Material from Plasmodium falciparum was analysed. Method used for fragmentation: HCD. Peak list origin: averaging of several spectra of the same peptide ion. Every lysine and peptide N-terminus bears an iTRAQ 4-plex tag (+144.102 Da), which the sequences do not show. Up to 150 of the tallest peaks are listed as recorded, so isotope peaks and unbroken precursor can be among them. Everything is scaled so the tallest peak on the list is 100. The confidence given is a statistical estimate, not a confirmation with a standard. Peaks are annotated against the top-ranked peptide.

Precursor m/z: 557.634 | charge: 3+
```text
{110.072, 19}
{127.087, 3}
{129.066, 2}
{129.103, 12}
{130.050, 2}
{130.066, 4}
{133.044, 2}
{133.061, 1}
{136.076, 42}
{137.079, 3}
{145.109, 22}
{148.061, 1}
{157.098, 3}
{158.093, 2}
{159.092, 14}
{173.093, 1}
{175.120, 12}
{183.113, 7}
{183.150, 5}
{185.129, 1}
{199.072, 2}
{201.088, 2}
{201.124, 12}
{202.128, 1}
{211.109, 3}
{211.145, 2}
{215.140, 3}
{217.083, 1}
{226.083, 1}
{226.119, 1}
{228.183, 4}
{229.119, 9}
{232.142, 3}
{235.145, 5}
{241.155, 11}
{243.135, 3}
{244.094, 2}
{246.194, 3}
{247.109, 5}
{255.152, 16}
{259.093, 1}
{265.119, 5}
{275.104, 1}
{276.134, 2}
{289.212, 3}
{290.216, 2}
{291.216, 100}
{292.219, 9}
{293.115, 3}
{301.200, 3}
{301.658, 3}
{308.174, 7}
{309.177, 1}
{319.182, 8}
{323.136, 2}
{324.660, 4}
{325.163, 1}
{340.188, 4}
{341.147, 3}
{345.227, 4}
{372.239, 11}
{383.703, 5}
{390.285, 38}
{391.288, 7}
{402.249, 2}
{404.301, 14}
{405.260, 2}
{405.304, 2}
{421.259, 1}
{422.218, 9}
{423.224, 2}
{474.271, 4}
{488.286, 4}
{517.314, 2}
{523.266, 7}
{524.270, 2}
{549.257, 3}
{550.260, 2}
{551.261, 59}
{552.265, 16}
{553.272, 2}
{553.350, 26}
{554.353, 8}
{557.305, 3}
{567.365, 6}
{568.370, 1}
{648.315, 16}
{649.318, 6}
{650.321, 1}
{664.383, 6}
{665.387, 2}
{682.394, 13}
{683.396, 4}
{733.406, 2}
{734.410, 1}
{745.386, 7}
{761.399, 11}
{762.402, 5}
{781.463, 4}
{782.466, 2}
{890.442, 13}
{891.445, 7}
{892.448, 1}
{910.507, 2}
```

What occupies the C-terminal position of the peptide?
The residue is lysine (K).

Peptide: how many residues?
It contains 11 residues.

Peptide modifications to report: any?
Modifications to report: none.

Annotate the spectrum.
y1: 291.216
b3: 551.261
Y immonium: 136.076
y2: 390.285
y3: 553.350
cleaved tag: 145.109
b4: 648.315
b3 isotope: 552.265
b6: 890.442
y4: 682.394
internal EV-CO: 201.124
b5: 761.399
y1 isotope: 292.219
b2: 422.218
internal EV: 229.119
y3 isotope: 554.353
a3: 523.266
b1: 308.174
y2 isotope: 391.288
b6 isotope: 891.445
y4-H2O: 664.383
b4 isotope: 649.318
internal PI-CO: 183.150
internal EY-CO: 265.119
b5 isotope: 762.402
y4 isotope: 683.396
y5: 781.463
internal EPI: 340.188
Y immonium isotope: 137.079
internal EV-H2O: 211.109
internal NEP: 341.147
internal IE-CO: 215.140
internal IE: 243.135
internal EY: 293.115
b3 2nd isotope: 553.272
a5: 733.406
internal PI: 211.145
internal NE: 244.094
internal NEP-H2O: 323.136
a3 isotope: 524.270
y6: 910.507
y4-H2O isotope: 665.387
y5 isotope: 782.466
b2 isotope: 423.224
internal EY-H2O: 275.104
internal NE-H2O: 226.083
internal EV-CO isotope: 202.128
b6 2nd isotope: 892.448
b4 2nd isotope: 650.321
b1 isotope: 309.177
a5 isotope: 734.410

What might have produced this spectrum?
1. YNEPIEVEYVK (0.99)

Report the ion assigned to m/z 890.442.
For m/z 890.442, the assignment is b6: the first 6 residues (YNEPIE), charge 1+.

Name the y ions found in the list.
y1, y2, y3, y4, y5 and y6.

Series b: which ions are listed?
b1, b2, b3, b4, b5 and b6.